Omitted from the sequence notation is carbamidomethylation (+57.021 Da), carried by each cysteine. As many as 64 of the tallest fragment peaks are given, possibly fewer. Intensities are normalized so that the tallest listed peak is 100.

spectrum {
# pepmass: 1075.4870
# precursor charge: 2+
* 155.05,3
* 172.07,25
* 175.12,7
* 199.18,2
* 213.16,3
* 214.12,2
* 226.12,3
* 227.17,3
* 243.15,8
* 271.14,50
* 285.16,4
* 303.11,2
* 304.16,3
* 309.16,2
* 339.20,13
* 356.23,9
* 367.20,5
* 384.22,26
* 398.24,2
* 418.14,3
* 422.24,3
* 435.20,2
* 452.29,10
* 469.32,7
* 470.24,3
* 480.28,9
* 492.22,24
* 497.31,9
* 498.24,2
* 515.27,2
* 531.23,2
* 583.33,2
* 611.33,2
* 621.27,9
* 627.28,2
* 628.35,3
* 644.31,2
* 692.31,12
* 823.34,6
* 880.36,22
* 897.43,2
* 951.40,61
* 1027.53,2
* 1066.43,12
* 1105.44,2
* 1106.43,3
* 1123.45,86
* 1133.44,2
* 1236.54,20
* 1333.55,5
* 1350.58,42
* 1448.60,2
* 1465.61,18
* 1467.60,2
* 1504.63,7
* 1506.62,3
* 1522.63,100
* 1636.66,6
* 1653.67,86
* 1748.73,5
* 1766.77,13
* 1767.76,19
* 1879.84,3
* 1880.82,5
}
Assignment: GNVLLMGDNIGDAGMAEGMER (prob. 99%)
Error: -0.4 ppm
Cleavages seen: 19 of 20
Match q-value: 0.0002
Measured neutral mass: 2148.959 Da
Residues whose order the peaks leave open: G1-N2
Ions assigned: 1522.63 y(15), 1123.45 y(11), 1653.67 y(16), 951.40 y(9), 271.14 b(3), 1350.58 y(13), 384.22 b(4), 172.07 b(2), 492.22 y(4), 880.36 y(8), 1236.54 y(12), 1465.61 y(14), 1066.43 y(10), 692.31 y(6), 497.31 b(5), 356.23 a(4), 621.27 y(5), 480.28 b(5)-17, 243.15 a(3), 469.32 a(5), 175.12 y(1), 1504.63 y(15)-18, 823.34 y(7), 367.20 b(4)-17, 1333.55 y(13)-17, 285.16 int NIG, 628.35 b(6), 1879.84 y(18), 155.05 b(2)-17, 1106.43 y(11)-17, 227.17 int LL, 304.16 y(2), 418.14 int MGDN, 213.16 int VL, 611.33 b(6)-17, 199.18 int LL-28, 1105.44 y(11)-18, 1027.53 b(10), 435.20 y(3), 214.12 int NV

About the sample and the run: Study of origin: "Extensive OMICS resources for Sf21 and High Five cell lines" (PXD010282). Organisms in this study: Spodoptera frugiperda and Trichoplusia ni. The sample: strain: High Five; material: cells; extract: tryptic peptides, high pH reversed-phase prefractionated; method: MaxQuant Andromeda peak list, HCD FTMS. Proteins were subjected to digestion with trypsin. Fragment m/z values are singly charged equivalents where a charge could be assigned, and as recorded otherwise.